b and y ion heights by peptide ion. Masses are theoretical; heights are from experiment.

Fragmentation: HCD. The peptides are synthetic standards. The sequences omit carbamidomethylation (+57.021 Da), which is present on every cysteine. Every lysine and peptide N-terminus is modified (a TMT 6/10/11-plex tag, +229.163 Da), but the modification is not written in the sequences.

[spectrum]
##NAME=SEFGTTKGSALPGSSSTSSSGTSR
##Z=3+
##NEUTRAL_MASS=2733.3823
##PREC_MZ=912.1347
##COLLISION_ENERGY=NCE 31
#m/z	Intensität	Zuordnung
599.271	0.12	y13++
712.893	0.38	b10++
769.435	1.00	b11++
1197.534	0.62	y13

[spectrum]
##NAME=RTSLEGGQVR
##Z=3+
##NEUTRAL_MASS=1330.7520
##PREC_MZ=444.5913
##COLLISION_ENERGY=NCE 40
#m/z	Intensität	Zuordnung
175.119	0.94	y1
193.639	0.13	b1++
244.163	0.05	b2++
274.187	0.18	y2
287.679	0.09	b3++
386.271	0.05	b1
402.246	0.06	y3
408.742	0.17	b5++
437.253	0.19	b6++
459.267	0.15	y4
465.764	0.36	b7++
516.289	1.00	y5
529.793	0.21	b8++
574.351	0.03	b3
645.331	0.46	y6
758.416	0.12	y7
816.478	0.05	b5
845.448	0.10	y8
873.499	0.03	b6
930.521	0.09	b7
946.495	0.11	y9
1058.579	0.03	b8

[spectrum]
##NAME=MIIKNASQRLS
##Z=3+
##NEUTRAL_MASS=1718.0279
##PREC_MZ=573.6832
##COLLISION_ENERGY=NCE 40
#m/z	Intensität	Zuordnung
106.050	0.18	y1
219.134	0.14	y2
361.211	1.00	b1
472.822	0.53	b4++
474.295	0.88	b2
529.843	0.94	b5++
565.362	0.78	b6++
587.379	0.55	b3
590.326	0.27	y5
608.878	0.65	b7++
623.377	0.22	y9++
661.363	0.20	y6
672.907	0.69	b8++
679.919	0.57	y10++
775.406	0.31	y7
1132.664	0.20	y8

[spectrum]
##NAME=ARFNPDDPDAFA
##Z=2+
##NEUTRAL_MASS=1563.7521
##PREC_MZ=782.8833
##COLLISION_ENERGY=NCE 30
#m/z	Intensität	Zuordnung
237.123	0.06	y2
465.753	0.17	b6++
520.240	0.07	y5
523.267	1.00	b7++
571.793	0.02	b8++
629.307	0.35	b9++
664.825	0.18	b10++
718.420	0.03	b4
738.359	0.07	b11++
930.500	0.03	b6
1045.526	0.10	b7
1257.606	0.02	b9
1328.643	0.02	b10